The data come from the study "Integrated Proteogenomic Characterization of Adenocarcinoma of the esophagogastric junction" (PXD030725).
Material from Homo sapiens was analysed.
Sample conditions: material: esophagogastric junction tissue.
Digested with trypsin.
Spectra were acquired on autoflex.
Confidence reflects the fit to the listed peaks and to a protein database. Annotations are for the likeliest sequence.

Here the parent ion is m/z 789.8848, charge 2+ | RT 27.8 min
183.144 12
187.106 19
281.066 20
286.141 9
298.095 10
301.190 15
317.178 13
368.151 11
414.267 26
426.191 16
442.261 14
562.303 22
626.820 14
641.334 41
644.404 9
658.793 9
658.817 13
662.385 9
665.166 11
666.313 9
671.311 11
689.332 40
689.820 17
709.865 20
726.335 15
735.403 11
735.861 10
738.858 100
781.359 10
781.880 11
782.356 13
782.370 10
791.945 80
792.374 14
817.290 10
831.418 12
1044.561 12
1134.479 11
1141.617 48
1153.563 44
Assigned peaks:
- 298.095: b2
- 301.190: y3
- 426.191: b3
- 641.334: y11++
- 662.385: y6
- 709.865: y12++
- 781.359: p-NH3++
- 1153.563: y10
Proposed sequence: C(+57.02)HKPC(+57.02)YATLFGPK
Confidence: 70%